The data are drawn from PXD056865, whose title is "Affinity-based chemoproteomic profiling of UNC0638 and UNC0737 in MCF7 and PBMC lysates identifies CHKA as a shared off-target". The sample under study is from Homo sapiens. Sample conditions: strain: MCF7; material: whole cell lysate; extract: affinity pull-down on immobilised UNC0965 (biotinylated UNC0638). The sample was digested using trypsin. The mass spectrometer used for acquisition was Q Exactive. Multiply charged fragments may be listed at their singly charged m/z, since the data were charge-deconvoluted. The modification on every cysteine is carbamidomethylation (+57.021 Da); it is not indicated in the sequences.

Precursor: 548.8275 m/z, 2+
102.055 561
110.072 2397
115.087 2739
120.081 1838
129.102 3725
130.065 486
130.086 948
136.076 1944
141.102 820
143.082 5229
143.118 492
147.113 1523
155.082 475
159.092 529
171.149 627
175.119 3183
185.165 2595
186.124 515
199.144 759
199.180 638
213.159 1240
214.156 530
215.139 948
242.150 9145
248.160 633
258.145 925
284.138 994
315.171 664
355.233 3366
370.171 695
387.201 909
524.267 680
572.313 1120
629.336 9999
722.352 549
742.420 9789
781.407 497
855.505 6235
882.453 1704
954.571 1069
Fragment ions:
147.113  y1
742.420  y6
855.505  y7
242.150  b2
355.233  b3
129.102  y1-H2O
130.086  y1-NH3
214.156  a2
110.072  H immonium
Peptide: QLLHKDKSK (0.85)
Modified residues: none; Formula: C48H85N15O14; Calculated monoisotopic mass: 1095.6400 Da; Share of listed intensity explained: 45%; Source protein: Histone deacetylase 7 (HDAC7, Q8WUI4); Species: Homo sapiens; Order taken from the database: Q1-L2, H4-S8